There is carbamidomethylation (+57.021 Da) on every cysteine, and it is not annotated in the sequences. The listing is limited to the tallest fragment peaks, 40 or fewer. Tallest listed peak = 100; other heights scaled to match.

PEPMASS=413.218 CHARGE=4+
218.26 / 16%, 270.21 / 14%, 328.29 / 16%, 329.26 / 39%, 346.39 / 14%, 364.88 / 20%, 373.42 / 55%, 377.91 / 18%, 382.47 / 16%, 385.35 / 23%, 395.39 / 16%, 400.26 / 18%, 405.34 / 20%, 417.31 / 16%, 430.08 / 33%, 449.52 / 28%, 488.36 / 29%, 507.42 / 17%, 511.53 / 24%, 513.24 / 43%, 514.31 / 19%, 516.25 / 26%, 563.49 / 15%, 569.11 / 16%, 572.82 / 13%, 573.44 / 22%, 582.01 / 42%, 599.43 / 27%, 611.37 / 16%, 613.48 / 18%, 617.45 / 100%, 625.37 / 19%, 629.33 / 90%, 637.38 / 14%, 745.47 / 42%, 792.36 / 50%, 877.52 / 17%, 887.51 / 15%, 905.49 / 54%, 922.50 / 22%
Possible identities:
1. IRDEDYIKEAAQAK (confident)
PTMs: none
Monoisotopic mass: 1648.8420 Da
Matched intensity: 70%
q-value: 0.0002
Order taken from the database: K8-E9, A13-K14
Fragment annotation:
218.26 y2
270.21 b2
328.29 y3-H2O
329.26 y3-NH3
346.39 y3
373.42 y7++
385.35 b3
400.26 y4-NH3
417.31 y4
430.08 y8++
488.36 y5
511.53 y9++
513.24 y13+++
569.11 y10++
572.82 b9-H2O++
582.01 b9++
611.37 b5-H2O
617.45 y6 or b10++
629.33 b5
745.47 y7
792.36 b6
887.51 b7-H2O
905.49 b7

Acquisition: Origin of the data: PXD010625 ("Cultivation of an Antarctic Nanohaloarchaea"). Recorded for this sample: run type: fraction series; organism: Candidatus Nanohaloarchaeum antarcticus with Halorubrum lacusprofundi (enrichment co-culture); material: cells (whole cell protein extract); extract: SDS-PAGE gel slice, in-gel trypsin digest; fraction: gel slice below 52 kDa. The proteins underwent trypsin digestion. Spectra from Orbitrap Fusion Lumos. Expect fragment mass errors of up to 0.5 m/z.